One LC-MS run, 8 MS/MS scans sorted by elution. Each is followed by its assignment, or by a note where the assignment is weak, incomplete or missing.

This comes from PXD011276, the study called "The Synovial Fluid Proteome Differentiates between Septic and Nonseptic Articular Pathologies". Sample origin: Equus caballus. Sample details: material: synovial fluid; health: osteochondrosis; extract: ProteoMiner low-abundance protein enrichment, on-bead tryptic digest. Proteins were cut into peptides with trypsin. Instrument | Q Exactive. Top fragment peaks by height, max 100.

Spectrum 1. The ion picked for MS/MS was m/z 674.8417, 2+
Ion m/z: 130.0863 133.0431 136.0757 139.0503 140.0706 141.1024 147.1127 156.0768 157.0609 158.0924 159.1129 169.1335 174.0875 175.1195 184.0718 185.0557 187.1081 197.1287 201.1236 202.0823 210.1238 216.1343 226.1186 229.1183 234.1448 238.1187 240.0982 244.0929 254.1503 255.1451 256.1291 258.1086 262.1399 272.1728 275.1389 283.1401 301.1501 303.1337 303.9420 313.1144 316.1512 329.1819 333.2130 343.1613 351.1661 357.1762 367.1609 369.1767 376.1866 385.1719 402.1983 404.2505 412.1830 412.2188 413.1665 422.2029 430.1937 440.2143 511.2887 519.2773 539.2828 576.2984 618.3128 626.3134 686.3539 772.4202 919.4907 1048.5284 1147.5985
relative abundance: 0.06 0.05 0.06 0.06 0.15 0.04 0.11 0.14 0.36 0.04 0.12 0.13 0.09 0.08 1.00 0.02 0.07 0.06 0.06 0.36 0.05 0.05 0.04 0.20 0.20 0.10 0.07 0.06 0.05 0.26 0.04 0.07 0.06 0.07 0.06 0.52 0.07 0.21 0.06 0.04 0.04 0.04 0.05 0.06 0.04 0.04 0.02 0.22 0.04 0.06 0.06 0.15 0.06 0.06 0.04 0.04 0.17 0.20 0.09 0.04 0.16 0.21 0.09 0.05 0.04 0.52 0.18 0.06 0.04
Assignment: [Carbamidomethyl]-GSVEFPVGDAVSK - medium
Peak identities:
ion	m/z
y1	147.1127
y2	234.1448
y3	333.2130
y4	404.2505
y5	519.2773
y6	576.2984
y8	772.4202
y9	919.4907
y10	1048.5284
y11	1147.5985
b2	202.0823
b3	301.1501
b4	430.1937
y1-17	130.0863
y2-18	216.1343
y7-18^2+	329.1819
b2-18	184.0718
b3-18	283.1401
b4-18	412.1830
a2	174.0875
a4	402.1983
int. SV-28	159.1129
int. PV-28	169.1335
int. SV	187.1081
int. PV	197.1287
int. VE-28	201.1236
int. VE	229.1183
int. GDA	244.0929
int. PVG	254.1503
int. SVE	316.1512
int. VGDA	343.1613
int. PVGD	369.1767
int. VEF	376.1866
int. PVGDA	440.2143
int. PVGDAV	539.2828

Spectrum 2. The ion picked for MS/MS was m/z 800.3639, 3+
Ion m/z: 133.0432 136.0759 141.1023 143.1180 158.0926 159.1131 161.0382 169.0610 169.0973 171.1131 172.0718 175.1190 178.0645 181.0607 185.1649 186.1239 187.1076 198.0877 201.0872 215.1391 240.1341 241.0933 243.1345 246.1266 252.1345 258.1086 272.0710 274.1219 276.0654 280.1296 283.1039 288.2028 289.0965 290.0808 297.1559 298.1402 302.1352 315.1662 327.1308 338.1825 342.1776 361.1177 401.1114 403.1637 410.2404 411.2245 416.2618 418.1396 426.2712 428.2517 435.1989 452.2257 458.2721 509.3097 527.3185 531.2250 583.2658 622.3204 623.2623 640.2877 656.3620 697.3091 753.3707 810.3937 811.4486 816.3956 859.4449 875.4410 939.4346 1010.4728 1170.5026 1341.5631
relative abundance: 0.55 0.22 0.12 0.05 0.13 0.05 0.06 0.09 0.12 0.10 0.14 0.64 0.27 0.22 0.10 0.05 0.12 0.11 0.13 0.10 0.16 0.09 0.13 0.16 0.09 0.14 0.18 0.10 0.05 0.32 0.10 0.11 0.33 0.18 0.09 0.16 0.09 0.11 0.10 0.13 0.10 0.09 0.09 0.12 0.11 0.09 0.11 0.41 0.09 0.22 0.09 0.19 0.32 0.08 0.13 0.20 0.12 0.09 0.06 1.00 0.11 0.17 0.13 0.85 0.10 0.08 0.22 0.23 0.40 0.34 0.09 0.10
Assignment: [Carbamidomethyl]-EKLVEC[Carbamidomethyl]LEGNC[Carbamidomethyl]AEGLGMNYR - medium
Peak identities:
ion	m/z
y1	175.1190
y2	338.1825
y3	452.2257
y4	583.2658
y5	640.2877
y6	753.3707
y7	810.3937
y8	939.4346
y9	1010.4728
y10	1170.5026
y12	1341.5631
b2	315.1662
b3	428.2517
b4	527.3185
b5	656.3620
b6	816.3956
y1-17	158.0926
y3-17	435.1989
y5-17	623.2623
b2-18	297.1559
b2-17	298.1402
b3-18	410.2404
b3-17	411.2245
b4-18	509.3097
int. GL-28	143.1180
int. GL	171.1131
int. GN	172.0718
int. AE	201.0872
int. LE-28	215.1391
int. LE	243.1345
int. C[Carbamidomethyl]L-28	246.1266
int. AEG	258.1086
int. EC[Carbamidomethyl]-18	272.0710
int. C[Carbamidomethyl]L	274.1219
int. EC[Carbamidomethyl]	290.0808
int. C[Carbamidomethyl]AE	361.1177
int. EC[Carbamidomethyl]L	403.1637
int. C[Carbamidomethyl]AEG	418.1396
C(cam) immonium	133.0432
Y immonium	136.0759

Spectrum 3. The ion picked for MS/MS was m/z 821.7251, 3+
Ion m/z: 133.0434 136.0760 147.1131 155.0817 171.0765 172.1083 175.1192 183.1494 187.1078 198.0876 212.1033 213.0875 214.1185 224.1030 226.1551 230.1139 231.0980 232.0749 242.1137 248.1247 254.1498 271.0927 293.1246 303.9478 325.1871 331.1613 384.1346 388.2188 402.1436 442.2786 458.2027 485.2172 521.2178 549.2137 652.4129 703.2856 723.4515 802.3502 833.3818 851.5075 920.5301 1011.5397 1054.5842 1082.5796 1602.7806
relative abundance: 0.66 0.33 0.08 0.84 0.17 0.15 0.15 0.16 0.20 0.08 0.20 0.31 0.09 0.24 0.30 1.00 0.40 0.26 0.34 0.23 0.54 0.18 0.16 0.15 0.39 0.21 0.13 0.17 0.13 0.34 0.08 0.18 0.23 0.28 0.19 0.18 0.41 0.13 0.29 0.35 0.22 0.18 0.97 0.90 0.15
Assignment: VSVRPLAQC[Carbamidomethyl]APGSC[Carbamidomethyl]FPGVAC[Carbamidomethyl]TQT - fairly high
Error: +1.2 ppm; Bonds covered: 9 of 22; Peptide ends: one end was not made by the enzyme
Peak identities:
ion	m/z
y2	248.1247
y8	833.3818
b2	187.1078
b4	442.2786
b6	652.4129
b7	723.4515
b8	851.5075
b9	1011.5397
b10	1082.5796
y2-18	230.1139
y2-17	231.0980
y3-18	331.1613
a10	1054.5842
int. PGS-18	224.1030
int. PGS	242.1137
int. PGV	254.1498
int. PGVA	325.1871
int. PGSC[Carbamidomethyl]	402.1436
int. PGVAC[Carbamidomethyl]	485.2172
int. PGSC[Carbamidomethyl]F	549.2137
C(cam) immonium	133.0434

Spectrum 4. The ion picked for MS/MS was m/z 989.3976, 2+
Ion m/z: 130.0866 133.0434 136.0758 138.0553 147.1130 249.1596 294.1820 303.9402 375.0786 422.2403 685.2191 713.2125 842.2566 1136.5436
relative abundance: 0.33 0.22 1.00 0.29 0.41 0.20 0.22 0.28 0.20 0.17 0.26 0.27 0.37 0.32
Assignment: C[Pyro-carbamidomethyl]AC[Carbamidomethyl]SNHEPYFGYSGAFK - low
Peak identities:
ion	m/z
y1	147.1130
y2	294.1820
y4	422.2403
y10	1136.5436
b3	375.0786
b6	713.2125
b7	842.2566
y1-17	130.0866
a6	685.2191
C(cam) immonium	133.0434
Y immonium	136.0758

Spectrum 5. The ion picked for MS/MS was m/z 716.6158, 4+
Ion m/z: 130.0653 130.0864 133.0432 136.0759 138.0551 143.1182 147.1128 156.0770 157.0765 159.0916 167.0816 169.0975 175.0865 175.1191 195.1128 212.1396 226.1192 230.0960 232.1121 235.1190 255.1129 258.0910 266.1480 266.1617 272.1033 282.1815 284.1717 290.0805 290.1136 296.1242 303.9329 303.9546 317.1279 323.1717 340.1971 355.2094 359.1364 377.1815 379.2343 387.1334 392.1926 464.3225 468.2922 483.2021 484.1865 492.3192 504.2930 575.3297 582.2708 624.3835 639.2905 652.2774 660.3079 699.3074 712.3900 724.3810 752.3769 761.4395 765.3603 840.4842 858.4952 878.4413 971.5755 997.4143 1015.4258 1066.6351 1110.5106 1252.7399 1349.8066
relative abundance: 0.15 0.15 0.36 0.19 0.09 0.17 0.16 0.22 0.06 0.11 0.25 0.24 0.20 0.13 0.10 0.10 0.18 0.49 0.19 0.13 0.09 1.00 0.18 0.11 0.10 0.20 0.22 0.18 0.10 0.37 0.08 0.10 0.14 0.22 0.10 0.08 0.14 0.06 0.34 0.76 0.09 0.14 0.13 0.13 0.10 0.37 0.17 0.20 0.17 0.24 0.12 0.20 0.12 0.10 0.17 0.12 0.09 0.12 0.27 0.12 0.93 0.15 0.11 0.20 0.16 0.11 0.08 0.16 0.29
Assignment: W[Oxidation]SSPPQC[Carbamidomethyl]VGIPC[Carbamidomethyl]EPPALIPHGVLAHK - medium
Peak identities:
ion	m/z
y1	147.1128
y2	284.1717
y3	355.2094
y4	468.2922
y6	624.3835
y7	761.4395
y8	858.4952
y9	971.5755
y13	1349.8066
b2	290.1136
b6	699.3074
b9	1015.4258
y1-17	130.0864
y2-18	266.1617
b2-18	272.1033
b3-18	359.1364
b9-18	997.4143
b10-18	1110.5106
a1	175.0865
int. PPA	266.1480
int. PAL	282.1815
int. C[Carbamidomethyl]VG	317.1279
int. PPQ	323.1717
int. PPAL	379.2343
int. PC[Carbamidomethyl]E	387.1334
int. PPQC[Carbamidomethyl]	483.2021
int. PC[Carbamidomethyl]EP	484.1865
int. PPALI	492.3192
int. PHGVL	504.2930
int. PHGVLA	575.3297
int. PPQC[Carbamidomethyl]V	582.2708
int. PPQC[Carbamidomethyl]VG	639.2905
int. PC[Carbamidomethyl]EPPA	652.2774
C(cam) immonium	133.0432
W immonium	159.0916

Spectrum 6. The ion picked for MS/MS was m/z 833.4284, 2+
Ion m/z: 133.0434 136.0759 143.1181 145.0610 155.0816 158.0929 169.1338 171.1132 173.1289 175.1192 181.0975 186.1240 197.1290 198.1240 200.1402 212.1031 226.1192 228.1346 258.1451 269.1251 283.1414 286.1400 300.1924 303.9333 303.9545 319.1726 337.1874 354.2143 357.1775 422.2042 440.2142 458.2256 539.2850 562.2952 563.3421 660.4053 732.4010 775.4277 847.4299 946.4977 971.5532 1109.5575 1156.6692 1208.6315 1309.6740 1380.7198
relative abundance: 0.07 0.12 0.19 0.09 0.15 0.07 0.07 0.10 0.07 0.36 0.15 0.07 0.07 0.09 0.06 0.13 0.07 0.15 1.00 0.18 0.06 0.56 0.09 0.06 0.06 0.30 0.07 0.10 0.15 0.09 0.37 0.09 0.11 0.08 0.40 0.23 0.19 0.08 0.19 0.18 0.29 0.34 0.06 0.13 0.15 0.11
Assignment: [Carbamidomethyl]-DLATVYVDAVKDSGR - medium
Peak identities:
ion	m/z
y1	175.1192
y3	319.1726
y5	562.2952
y7	732.4010
y8	847.4299
y9	946.4977
y10	1109.5575
y11	1208.6315
y12	1309.6740
y13	1380.7198
b2	286.1400
b3	357.1775
b4	458.2256
y1-17	158.0929
b4-18	440.2142
b5-18	539.2850
a1	145.0610
a2	258.1451
int. AV-28	143.1181
int. AV	171.1132
Y immonium	136.0759

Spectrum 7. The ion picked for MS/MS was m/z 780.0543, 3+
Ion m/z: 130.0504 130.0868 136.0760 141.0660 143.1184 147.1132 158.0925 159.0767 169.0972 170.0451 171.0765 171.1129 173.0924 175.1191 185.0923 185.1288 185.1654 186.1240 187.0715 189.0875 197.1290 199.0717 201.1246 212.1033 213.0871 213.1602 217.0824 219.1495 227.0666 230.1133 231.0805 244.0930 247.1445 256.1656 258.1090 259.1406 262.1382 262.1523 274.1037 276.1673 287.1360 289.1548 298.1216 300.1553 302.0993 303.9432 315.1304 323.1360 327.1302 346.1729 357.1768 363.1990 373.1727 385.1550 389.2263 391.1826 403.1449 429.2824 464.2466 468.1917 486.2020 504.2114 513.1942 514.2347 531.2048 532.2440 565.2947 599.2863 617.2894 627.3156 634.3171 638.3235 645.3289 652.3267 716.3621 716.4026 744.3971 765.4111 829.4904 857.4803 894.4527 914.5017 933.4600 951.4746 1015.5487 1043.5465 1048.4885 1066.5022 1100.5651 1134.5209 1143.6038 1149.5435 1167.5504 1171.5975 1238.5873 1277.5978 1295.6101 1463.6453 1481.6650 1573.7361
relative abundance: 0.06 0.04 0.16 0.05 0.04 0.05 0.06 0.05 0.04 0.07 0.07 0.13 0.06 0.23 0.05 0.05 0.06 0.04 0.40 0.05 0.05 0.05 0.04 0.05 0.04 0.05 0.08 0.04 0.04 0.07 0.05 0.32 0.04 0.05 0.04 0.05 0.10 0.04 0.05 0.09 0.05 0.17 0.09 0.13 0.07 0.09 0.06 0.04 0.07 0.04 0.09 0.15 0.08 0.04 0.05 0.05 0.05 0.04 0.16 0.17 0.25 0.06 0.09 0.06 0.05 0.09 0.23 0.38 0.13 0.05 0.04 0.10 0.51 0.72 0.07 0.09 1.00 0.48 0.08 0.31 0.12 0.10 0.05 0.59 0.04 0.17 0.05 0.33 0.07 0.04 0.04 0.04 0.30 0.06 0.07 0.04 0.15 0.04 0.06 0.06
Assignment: M[Oxidation]T[Dehydrated]ISTLVLGEGATDGEISTTSTR - low; M[Oxidation]TIS[Dehydrated]TLVLGEGATDGEISTTSTR - very low; M[Oxidation]TIST[Dehydrated]LVLGEGATDGEISTTSTR - very low
Localization is not certain.
Peak identities for the first candidate:
ion	m/z
y1	175.1191
y2	276.1673
y3	363.1990
y4	464.2466
y5	565.2947
y6	652.3267
y7	765.4111
y8	894.4527
y9	951.4746
y10	1066.5022
y11	1167.5504
y12	1238.5873
y13	1295.6101
y15	1481.6650
b2	231.0805
b5	532.2440
b6	645.3289
b7	744.3971
b8	857.4803
b9	914.5017
b10	1043.5465
b11	1100.5651
b12	1171.5975
b16	1573.7361
y1-17	158.0925
y2-17	259.1406
y3-17	346.1729
y6-18	634.3171
y9-18	933.4600
y10-18	1048.4885
y11-18	1149.5435
y13-18	1277.5978
b5-18	514.2347
b6-18	627.3156
a7	716.4026
a8	829.4904
a10	1015.5487
a12	1143.6038
int. LG-28	143.1184
int. GE-28	159.0767
int. ST-18	171.0765
int. LG	171.1129
int. AT	173.0924
int. LV-28	185.1654
int. GE	187.0715
int. ST	189.0875
int. T[Dehydrated]I	197.1290
int. TD-18	199.0717
int. IS	201.1246
int. GAT-18	212.1033
int. LV	213.1602
int. TD	217.0824
int. GAT	230.1133
int. GEG	244.0930
int. EGA	258.1090
int. TDG	274.1037
int. LGE	300.1553
int. DGE	302.0993
int. GEGA	315.1304
int. LGEG	357.1768
int. TTST	391.1826
int. TDGE	403.1449

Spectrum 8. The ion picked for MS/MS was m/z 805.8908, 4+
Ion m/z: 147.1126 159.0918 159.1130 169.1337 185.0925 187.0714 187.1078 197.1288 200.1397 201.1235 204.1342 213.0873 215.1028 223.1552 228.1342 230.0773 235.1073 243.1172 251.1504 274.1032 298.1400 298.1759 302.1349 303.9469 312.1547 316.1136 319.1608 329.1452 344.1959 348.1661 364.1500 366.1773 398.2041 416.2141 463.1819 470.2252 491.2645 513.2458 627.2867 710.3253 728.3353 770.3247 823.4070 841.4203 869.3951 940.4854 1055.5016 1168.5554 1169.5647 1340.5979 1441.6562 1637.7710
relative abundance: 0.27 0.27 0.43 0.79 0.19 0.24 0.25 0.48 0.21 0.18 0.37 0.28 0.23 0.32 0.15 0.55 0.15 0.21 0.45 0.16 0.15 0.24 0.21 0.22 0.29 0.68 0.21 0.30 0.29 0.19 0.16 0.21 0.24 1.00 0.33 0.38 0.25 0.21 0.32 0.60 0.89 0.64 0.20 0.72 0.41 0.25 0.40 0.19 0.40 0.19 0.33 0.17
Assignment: HLDFNTLVDNISVDPVTGDLWVGC[Carbamidomethyl]HPN[Deamidated]GK - high
Error: +1.4 ppm; Bonds covered: 18 of 28
Peak identities:
ion	m/z
y1	147.1126
y2	204.1342
y3	319.1608
y4	416.2141
y7	770.3247
y8	869.3951
y10	1168.5554
y12	1340.5979
y13	1441.6562
y15	1637.7710
b2	251.1504
b3	366.1773
b4	513.2458
b5	627.2867
b6	728.3353
b7	841.4203
b8	940.4854
b10	1169.5647
y2-17	187.1078
y3-17	302.1349
y4-18	398.2041
b3-18	348.1661
b6-18	710.3253
b7-18	823.4070
a2	223.1552
int. PV-28	169.1337
int. DP-28	185.0925
int. PV	197.1288
int. NI-28	200.1397
int. IS	201.1235
int. DP	213.0873
int. VD	215.1028
int. NI	228.1342
int. DN	230.0773
int. TGD	274.1032
int. PVT	298.1759
int. VDP	312.1547
int. VDN	329.1452
int. PVTGD	470.2252
W immonium	159.0918